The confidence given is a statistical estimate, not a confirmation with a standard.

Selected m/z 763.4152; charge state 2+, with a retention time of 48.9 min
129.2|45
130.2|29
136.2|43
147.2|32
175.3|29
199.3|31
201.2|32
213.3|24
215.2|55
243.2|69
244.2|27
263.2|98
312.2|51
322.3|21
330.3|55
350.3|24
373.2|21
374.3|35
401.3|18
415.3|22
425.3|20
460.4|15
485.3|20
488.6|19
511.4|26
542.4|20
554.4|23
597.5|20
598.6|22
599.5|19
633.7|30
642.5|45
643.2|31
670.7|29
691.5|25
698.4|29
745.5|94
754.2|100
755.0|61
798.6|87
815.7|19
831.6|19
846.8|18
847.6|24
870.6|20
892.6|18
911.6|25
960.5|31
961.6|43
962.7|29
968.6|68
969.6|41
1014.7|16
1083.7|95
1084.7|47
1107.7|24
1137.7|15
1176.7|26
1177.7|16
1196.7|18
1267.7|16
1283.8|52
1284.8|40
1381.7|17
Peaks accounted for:
y1 +K	147.2
y3 +NL	374.3
y4 +H	511.4
y7 +SSL	798.6
y8 +I	911.6
y9 +G	968.6
y10 +D	1083.7
y10^2+	542.4
y11 +I	1196.7
y12 +S	1283.8
y12^2+	642.5
b2 +LE	243.2
b3 +S	330.3
y1-H2O	129.2
b3-H2O	312.2
b4-H2O	425.3
a2	215.2
a4	415.3
precursor-H2O^2+	754.2
y9 13C	969.6
y10 13C	1084.7
y12 13C	1284.8
Putative IDs:
#1 LESIDGISSLHNLK - 98%
Mods: none
Chemical formula: C66H112N18O23
Precursor error: +0.7 ppm
Intensity explained: 47%
Backbone bonds with an ion: 9 of 13
Precursor neutral mass: 1524.816 Da
Order taken from the database: L1-E2, S8-L10, N12-L13

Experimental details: Sample origin: Arabidopsis thaliana. Recorded for this sample: material: seedlings; time: 10 days old. Cleavage enzyme: trypsin. Data acquired on Orbitrap Fusion. The fragment scans are low resolution (about ±0.5 m/z).